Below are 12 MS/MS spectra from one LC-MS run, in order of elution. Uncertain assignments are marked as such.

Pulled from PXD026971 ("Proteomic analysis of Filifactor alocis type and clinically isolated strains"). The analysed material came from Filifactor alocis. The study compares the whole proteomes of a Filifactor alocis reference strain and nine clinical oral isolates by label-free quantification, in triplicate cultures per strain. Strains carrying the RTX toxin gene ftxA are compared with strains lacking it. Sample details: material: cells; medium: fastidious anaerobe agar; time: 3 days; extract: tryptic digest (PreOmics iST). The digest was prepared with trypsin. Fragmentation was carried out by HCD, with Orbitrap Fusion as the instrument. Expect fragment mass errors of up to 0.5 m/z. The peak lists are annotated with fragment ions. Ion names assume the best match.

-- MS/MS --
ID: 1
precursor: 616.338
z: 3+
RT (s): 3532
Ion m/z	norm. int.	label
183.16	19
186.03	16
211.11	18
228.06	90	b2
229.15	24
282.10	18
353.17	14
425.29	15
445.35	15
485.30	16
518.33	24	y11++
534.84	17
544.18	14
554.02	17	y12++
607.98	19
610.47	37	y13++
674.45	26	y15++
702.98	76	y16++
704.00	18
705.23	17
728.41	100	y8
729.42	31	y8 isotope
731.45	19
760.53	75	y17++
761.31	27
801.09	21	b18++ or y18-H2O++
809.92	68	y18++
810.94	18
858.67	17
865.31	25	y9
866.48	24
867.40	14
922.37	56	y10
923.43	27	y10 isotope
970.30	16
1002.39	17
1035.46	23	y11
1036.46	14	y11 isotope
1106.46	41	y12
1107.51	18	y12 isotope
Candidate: LNVN(+0.98)GGAIAIGHPIGASGAR as its M+1 isotope
How sure: 0.90
Molecular formula: C79H132N26O25; Calculated monoisotopic mass: 1844.9857 Da; Protein's organism: Filifactor alocis; Order not fixed by the main ion series: L1-N2, G6-A7, P13-R20

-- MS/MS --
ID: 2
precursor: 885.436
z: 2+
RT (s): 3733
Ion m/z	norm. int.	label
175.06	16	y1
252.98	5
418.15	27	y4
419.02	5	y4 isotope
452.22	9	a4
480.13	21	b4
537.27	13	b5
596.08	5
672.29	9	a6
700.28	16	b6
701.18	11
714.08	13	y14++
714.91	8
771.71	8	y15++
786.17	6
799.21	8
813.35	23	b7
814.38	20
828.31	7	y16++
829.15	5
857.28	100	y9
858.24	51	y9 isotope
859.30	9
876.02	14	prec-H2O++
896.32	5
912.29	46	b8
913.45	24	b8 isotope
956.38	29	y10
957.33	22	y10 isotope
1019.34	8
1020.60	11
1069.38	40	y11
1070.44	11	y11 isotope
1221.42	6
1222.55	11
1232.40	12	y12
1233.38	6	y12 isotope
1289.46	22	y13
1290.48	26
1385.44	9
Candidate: LNDHGYIVPGLGDAGDR as its M+1 isotope
How sure: 0.99
Molecular formula: C76H117N23O26; Calculated monoisotopic mass: 1767.8540 Da; Protein's organism: Filifactor alocis; Order not fixed by the main ion series: P9-D13, A14-D16

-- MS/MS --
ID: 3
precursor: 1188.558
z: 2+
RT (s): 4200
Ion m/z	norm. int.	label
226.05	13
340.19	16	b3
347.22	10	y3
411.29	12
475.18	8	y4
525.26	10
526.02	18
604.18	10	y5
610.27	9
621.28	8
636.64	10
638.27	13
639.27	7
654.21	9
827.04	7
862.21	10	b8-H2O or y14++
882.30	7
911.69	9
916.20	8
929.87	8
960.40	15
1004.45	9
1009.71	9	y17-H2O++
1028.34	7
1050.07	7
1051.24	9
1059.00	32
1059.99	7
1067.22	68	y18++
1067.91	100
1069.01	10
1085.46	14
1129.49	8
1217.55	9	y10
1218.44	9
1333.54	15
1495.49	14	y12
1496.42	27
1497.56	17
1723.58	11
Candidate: EIPQNANIYDEENQLEQAEK as its M+1 isotope
How sure: 0.40
Other possibilities: EIPQNANIYDEEN(+0.98)QLEQAEK (confidence 0.40); EIPQNANIYDEENQ(+0.98)LEQAEK (confidence 0.10)
Protein's organism: Filifactor alocis

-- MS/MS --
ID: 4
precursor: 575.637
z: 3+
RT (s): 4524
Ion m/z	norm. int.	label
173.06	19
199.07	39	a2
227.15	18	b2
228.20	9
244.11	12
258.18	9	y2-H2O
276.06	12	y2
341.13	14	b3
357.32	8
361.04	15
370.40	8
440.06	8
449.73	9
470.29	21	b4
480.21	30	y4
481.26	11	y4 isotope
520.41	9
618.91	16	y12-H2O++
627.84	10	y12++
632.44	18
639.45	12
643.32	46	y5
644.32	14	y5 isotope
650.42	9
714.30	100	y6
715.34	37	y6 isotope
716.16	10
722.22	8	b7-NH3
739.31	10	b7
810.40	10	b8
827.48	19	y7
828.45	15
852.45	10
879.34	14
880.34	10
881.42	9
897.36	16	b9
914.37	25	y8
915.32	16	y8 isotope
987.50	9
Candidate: IINEPTAASIAYGFEK as its M+1 isotope
How sure: 0.99
Molecular formula: C79H122N18O25; Calculated monoisotopic mass: 1722.8829 Da; Protein's organism: Filifactor alocis; Order not fixed by the main ion series: P5-A7, G13-F14, E15-K16

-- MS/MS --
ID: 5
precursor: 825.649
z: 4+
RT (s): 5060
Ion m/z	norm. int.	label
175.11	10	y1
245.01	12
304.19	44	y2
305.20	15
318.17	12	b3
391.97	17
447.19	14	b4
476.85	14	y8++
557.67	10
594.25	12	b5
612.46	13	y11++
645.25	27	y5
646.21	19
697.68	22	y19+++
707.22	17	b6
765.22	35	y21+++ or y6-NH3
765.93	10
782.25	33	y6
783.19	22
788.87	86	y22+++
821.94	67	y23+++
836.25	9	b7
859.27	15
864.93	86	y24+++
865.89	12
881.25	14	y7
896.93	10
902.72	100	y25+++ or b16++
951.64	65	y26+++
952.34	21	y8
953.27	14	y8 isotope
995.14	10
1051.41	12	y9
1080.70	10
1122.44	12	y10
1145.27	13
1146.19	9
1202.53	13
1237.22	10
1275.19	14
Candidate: DSDEFLEVATTRPETIVGDTAVAVHPEDER as its M+1 isotope
How sure: 0.99
Molecular formula: C140H220N38O54; Calculated monoisotopic mass: 3297.5637 Da; Protein's organism: Filifactor alocis; Order not fixed by the main ion series: D1-D3, A9-T11, R12-D19, P26-D28

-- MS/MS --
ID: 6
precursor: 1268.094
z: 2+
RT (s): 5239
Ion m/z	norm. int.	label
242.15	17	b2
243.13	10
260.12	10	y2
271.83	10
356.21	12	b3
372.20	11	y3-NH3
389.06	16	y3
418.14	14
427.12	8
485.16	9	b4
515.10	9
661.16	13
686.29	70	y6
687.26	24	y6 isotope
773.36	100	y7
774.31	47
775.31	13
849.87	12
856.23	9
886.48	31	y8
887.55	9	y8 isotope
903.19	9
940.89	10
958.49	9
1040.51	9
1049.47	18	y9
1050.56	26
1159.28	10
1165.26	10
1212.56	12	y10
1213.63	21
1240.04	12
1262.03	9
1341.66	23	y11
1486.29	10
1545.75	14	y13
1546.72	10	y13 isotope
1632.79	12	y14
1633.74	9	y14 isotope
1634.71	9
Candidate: IQNEC(+57.02)EQSGFEYYISPSLELK as its M+1 isotope
How sure: 0.99
Molecular formula: C112H168N26O39S; Calculated monoisotopic mass: 2533.1683 Da; Protein's organism: Filifactor alocis; Order not fixed by the main ion series: I1-Q2, C5-Q7, G9-F10, P16-L18, L20-K21

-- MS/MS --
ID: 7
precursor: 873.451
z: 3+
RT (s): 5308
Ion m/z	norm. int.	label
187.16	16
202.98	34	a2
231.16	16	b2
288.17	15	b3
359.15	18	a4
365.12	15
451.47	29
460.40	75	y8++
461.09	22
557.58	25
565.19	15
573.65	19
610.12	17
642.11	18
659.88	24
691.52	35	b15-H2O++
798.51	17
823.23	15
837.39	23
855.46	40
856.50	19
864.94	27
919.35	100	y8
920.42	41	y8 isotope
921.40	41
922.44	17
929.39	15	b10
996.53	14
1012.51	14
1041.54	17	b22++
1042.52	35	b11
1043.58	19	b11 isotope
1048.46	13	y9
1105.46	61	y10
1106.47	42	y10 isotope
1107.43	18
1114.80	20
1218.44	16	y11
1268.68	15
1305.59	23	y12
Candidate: MVGVGESVGIIAAQSIGEPGTQLTM(+15.99)R as its M+1 isotope
How sure: 0.80
Other possibilities: MVGVGESVGIIAAQSIGEP(+15.99)GTQLTMR as its M+1 isotope (confidence 0.05)
Protein's organism: Filifactor alocis

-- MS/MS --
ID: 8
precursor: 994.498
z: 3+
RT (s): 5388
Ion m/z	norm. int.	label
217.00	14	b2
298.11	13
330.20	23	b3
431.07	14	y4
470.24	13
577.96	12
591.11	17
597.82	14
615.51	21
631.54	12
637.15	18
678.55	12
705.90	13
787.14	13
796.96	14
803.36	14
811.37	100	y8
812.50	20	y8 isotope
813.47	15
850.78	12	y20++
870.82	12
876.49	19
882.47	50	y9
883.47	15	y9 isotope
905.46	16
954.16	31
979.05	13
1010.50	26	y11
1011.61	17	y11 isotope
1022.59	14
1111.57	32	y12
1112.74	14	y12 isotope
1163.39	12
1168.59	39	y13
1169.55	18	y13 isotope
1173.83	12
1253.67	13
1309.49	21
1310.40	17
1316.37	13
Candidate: SELAGTDM(+15.99)VFITAGMGGGTGTGAAPVIANVAK as its M+1 isotope
How sure: 0.75
Other possibilities: SELAGTDMVFITAGM(+15.99)GGGTGTGAAPVIANVAK as its M+1 isotope (confidence 0.15)
Protein's organism: Filifactor alocis

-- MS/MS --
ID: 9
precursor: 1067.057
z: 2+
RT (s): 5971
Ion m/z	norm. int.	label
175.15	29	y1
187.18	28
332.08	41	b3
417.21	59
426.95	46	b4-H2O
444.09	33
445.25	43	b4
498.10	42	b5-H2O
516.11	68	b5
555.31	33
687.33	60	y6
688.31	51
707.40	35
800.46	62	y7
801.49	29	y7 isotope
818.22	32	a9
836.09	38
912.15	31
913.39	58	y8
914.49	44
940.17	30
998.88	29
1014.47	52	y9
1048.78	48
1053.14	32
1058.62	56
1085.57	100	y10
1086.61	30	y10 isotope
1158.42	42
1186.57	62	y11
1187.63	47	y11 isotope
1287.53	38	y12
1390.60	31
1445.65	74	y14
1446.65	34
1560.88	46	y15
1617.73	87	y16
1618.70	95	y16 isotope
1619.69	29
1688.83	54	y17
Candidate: TN(+0.98)DIAGDGTTTATLLTQAIVR
How sure: 0.95
Molecular formula: C89H153N25O35; Calculated monoisotopic mass: 2132.0961 Da; Protein's organism: Filifactor alocis; Order not fixed by the main ion series: T1-D3, G8-T9, T16-V20

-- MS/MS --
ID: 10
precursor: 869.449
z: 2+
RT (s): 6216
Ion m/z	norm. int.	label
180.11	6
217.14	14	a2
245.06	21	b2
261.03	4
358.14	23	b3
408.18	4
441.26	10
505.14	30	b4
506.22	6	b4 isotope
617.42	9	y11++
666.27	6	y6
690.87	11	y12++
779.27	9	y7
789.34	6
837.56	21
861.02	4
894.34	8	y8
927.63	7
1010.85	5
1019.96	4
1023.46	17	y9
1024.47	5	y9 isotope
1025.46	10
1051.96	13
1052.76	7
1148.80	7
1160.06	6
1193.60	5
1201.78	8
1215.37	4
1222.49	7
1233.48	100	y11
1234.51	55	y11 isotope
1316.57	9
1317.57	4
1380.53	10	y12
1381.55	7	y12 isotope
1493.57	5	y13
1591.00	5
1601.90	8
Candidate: PFLM(+15.99)PIEDIFSISGR
How sure: 0.99
Molecular formula: C80H124N18O23S; Calculated monoisotopic mass: 1736.8807 Da; Protein's organism: Filifactor alocis; Order not fixed by the main ion series: P1-F2, P5-I6, F10-R15

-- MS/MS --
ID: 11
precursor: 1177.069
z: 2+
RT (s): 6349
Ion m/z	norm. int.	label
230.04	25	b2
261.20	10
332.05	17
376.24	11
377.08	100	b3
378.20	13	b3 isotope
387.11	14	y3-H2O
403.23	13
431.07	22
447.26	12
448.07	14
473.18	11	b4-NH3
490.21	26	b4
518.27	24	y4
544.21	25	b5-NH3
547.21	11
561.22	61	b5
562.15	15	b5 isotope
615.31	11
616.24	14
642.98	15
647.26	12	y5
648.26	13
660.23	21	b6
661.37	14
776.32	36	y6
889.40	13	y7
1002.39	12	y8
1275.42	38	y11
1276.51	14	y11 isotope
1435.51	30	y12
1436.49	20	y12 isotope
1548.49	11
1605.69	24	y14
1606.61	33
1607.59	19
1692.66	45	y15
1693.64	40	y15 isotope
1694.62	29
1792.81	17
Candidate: NDFLAVSGLC(+57.02)GSELIEELEEK as its M+1 isotope
How sure: 0.99
Molecular formula: C101H162N24O38S; Calculated monoisotopic mass: 2351.1203 Da; Protein's organism: Filifactor alocis; Order not fixed by the main ion series: N1-D2, G8-L9, G11-E13, L18-K21

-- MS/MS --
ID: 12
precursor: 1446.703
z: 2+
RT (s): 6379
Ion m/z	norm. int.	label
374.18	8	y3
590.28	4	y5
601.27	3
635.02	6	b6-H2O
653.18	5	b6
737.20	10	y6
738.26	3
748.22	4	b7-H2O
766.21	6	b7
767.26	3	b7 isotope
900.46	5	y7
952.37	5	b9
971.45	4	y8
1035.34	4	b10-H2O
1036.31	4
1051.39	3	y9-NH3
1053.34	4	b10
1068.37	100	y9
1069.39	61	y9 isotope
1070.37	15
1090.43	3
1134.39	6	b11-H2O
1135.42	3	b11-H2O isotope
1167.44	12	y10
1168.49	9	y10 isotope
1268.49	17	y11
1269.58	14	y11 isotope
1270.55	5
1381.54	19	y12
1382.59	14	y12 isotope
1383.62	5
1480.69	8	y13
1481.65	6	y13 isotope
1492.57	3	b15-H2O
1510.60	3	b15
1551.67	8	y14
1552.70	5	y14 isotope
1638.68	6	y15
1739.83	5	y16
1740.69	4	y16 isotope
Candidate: SDAESYLGETVTSAVITVPAYFTDAQR as its M+1 isotope
How sure: 0.99
Molecular formula: C127H195N31O46; Calculated monoisotopic mass: 2890.3872 Da; Protein's organism: Filifactor alocis; Order not fixed by the main ion series: S1-Y6, G8-E9, T23-D24, A25-R27